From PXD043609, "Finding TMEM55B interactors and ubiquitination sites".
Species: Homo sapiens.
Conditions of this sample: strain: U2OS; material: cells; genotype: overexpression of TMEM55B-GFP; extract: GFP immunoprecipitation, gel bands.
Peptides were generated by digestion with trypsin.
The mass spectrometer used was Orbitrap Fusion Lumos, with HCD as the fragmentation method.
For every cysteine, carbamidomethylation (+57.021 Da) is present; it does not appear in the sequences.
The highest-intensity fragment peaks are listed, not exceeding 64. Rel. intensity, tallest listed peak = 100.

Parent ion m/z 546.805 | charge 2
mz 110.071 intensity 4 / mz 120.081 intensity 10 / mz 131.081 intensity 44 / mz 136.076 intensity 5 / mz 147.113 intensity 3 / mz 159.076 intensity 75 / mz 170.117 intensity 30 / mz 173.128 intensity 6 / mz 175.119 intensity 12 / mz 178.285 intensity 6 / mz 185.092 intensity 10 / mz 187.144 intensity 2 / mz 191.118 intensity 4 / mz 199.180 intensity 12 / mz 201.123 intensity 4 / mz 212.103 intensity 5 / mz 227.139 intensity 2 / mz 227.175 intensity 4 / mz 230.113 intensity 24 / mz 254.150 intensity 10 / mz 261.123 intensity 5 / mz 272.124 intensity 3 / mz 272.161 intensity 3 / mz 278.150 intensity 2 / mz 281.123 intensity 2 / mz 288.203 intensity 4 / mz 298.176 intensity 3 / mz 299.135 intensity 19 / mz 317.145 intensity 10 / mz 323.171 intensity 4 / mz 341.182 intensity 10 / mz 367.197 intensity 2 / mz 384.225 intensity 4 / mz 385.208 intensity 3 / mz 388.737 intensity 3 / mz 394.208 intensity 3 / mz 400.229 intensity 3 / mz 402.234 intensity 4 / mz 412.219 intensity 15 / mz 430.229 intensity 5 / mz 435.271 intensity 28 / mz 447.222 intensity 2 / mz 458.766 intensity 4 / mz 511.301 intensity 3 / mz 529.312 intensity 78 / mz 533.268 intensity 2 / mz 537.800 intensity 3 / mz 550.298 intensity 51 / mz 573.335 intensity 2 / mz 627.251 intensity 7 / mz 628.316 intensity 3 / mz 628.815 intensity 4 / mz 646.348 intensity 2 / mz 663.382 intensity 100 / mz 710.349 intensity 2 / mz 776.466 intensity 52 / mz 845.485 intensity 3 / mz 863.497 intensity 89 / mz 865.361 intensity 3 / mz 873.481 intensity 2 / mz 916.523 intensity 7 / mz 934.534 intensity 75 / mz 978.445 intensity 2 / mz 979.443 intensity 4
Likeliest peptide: SAASLIDFLR, 0.99
Mods: none; Chemical formula: C49H81N13O15; Theoretical neutral mass: 1091.5975 Da; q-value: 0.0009; From protein: Tyrosine-protein phosphatase non-receptor type 9 (PTPN9, P43378); Measured neutral mass: 1091.595 Da
Matched peaks: 175.119: y1; 288.203: y2; 435.271: y3; 550.298: y4; 663.382: y5; 776.466: y6; 388.737: y6 2+; 863.497: y7; 934.534: y8; 159.076: b2; 230.113: b3; 317.145: b4; 430.229: b5; 533.268: y4-NH3; 845.485: y7-H2O; 916.523: y8-H2O; 458.766: y8-H2O 2+; 212.103: b3-H2O; 299.135: b4-H2O; 412.219: b5-H2O; 131.081: a2; 402.234: a5; 537.800: p-H2O 2+; 173.128: int(SL-CO); 199.180: int(LI-CO); 201.123: int(SL); 227.175: int(LI); 254.150: int(ASL-H2O); 272.161: int(ASL); 120.081: imm(F)